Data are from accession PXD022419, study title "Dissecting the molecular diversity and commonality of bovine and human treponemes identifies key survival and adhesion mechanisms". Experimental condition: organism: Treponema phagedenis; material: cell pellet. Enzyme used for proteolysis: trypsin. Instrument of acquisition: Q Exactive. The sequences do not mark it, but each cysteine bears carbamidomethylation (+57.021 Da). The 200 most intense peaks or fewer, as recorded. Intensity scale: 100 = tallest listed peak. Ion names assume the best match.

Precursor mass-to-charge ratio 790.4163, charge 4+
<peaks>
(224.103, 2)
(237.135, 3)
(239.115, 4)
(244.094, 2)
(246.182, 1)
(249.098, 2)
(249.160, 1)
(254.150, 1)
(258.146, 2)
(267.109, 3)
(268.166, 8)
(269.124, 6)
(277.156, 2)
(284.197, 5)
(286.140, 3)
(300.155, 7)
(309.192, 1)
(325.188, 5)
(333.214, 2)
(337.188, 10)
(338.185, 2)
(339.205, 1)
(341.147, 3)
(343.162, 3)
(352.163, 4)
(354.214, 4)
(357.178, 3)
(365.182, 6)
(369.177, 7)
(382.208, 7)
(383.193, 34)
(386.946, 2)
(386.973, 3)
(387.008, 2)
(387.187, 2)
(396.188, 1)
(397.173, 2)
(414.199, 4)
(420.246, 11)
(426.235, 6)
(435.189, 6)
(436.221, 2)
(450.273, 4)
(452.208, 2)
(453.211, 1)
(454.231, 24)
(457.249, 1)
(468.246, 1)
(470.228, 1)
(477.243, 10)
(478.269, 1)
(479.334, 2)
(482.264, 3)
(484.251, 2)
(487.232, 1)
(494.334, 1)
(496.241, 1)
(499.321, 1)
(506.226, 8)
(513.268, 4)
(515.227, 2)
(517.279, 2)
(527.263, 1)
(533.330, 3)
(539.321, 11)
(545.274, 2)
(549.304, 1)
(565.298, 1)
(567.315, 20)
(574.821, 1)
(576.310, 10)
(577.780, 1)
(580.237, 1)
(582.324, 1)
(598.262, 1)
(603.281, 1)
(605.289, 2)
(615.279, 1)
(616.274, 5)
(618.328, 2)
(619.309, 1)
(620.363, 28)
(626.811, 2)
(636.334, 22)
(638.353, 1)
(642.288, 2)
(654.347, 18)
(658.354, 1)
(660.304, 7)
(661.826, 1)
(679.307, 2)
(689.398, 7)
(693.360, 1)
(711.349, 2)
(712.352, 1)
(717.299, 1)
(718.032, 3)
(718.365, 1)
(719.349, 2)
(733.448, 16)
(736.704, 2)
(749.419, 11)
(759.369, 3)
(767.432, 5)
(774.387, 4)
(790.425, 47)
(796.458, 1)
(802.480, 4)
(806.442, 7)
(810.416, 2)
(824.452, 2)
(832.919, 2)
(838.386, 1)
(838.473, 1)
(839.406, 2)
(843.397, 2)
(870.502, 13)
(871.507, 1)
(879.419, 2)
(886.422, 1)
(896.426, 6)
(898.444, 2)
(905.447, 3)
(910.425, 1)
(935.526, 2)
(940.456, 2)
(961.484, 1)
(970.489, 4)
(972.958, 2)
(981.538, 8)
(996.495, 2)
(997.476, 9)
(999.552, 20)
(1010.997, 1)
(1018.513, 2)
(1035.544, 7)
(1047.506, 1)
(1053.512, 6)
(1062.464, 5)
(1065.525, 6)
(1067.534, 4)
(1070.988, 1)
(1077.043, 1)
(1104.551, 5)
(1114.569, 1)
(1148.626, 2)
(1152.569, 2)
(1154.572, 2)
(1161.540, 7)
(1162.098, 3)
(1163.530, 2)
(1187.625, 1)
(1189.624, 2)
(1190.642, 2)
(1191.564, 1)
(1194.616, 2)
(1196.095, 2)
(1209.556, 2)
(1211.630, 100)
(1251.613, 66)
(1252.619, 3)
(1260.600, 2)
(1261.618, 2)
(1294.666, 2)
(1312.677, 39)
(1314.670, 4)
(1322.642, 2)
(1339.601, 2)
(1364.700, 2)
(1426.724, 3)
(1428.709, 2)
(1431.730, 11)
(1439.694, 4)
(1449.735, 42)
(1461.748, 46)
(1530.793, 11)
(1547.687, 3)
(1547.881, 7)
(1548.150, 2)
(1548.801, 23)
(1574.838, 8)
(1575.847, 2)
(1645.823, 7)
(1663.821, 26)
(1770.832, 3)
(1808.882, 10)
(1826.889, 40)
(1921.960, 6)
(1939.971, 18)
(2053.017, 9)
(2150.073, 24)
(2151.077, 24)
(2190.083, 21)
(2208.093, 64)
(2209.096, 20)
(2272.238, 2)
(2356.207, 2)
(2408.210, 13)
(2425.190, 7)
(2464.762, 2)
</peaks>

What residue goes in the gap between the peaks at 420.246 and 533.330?
For a gap of 113.084, the match is leucine or isoleucine (L/I), with residue mass 113.084.

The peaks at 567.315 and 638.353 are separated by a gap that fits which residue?
That is a gap of 71.038, so it matches alanine (A) (residue mass 71.037).

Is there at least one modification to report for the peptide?
None to report.

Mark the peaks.
246.182 is y2 +VK | 333.214 is y3 +S | 420.246 is y4 +S | 533.330 is y5 +I | 620.363 is y6 +S | 733.448 is y7 +L | 870.502 is y8 +H | 999.552 is y9 +E | 1114.569 is y10 +D | 1211.630 is y11 +P | 1312.677 is y12 +T | 1449.735 is y13 +H | 1548.801 is y14 +V | 1663.821 is y15 +D | 1826.889 is y16 +Y | 1939.971 is y17 +L | 970.489 is y17 2+ | 2208.093 is y20 +GPN | 1104.551 is y20 2+ | 736.704 is y20 3+ | 774.387 is y21 3+ +I | 2408.210 is y22 +S | 339.205 is b4 | 567.315 is b6 +LD | 638.353 is b7 +A | 838.473 is b9 +LS | 981.538 is y9-H2O | 1194.616 is y11-NH3 | 1294.666 is y12-H2O | 1431.730 is y13-H2O | 1530.793 is y14-H2O | 1645.823 is y15-H2O | 1808.882 is y16-H2O | 905.447 is y16-NH3 2+ | 1921.960 is y17-H2O | 961.484 is y17-H2O 2+ | 1018.513 is y18-H2O 2+ | 1067.534 is y19-NH3 2+ | 2190.083 is y20-H2O | 1152.569 is y21-NH3 2+ | 1196.095 is y22-NH3 2+ | 549.304 is b6-H2O | 1261.618 is b24-NH3 2+ | 539.321 is a6 | 237.135 is internal VH | 239.115 is internal HT | 249.098 is internal EH-H2O | 249.160 is internal LY-CO | 258.146 is internal SIG | 267.109 is internal EH | 268.166 is internal IPG | 269.124 is internal GPN | 277.156 is internal LY | 286.140 is internal GLD | 300.155 is internal LDA | 325.188 is internal PNL | 338.185 is internal VHT | 352.163 is internal DVH | 357.178 is internal GLDA | 382.208 is internal IGPN | 383.193 is internal PGLD | 387.187 is internal DALS | 453.211 is internal DVHT | 454.231 is internal PGLDA | 506.226 is internal NLYD | 515.227 is internal YDVH | 603.281 is internal PNLYD | 679.307 is internal PDEHLS | 871.507 is y8 isotope | 2209.096 is y20 isotope

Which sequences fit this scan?
AIPGLDALSIGPNLYDVHTPDEHLSISSVK
Reliability: 98%